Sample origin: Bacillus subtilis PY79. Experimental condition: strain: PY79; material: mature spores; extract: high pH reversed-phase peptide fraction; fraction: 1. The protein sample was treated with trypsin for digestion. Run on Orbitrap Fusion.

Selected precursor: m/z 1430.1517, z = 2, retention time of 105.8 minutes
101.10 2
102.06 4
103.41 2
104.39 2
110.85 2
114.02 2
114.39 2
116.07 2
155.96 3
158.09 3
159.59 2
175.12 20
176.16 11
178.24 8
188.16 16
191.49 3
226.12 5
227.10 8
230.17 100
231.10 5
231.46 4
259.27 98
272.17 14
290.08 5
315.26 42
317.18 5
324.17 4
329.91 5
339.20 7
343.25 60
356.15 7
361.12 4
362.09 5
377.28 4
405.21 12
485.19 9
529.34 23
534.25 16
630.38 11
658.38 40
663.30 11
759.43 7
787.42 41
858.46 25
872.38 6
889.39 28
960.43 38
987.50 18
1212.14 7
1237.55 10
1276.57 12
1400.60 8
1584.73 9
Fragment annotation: 102.06 = Imm-E | 158.09 = y1-NH3 | 175.12 = y1 | 227.10 = internal-PE | 230.17 = whole tag | 231.10 = internal-ET | 290.08 = internal-EC(cam) | 315.26 = a1 | 343.25 = b1 | 356.15 = internal-PEE | 361.12 = internal-AEC(cam) | 405.21 = y3 | 485.19 = internal-PEEE | 529.34 = b2 | 534.25 = y4 | 630.38 = a3 | 658.38 = b3 | 663.30 = y5 | 759.43 = a4 | 787.42 = b4 | 858.46 = b5 | 889.39 = y7 | 960.43 = y8 | 987.50 = b6 | 1276.57 = b8
Peptide: (tmt)-IWEEAEC(cam)EIAYFEAPEEETER
P(correct): 99%
Calculated monoisotopic mass: 2858.2796 Da | Precursor error: +3.2 ppm | Matched intensity: 69% | Backbone bonds with an ion: 13 of 20 | Protein: Surfactin synthase subunit 1 (srfAA, P27206) | Protein positions: 2169-2189 | Neutral mass: 2858.289 Da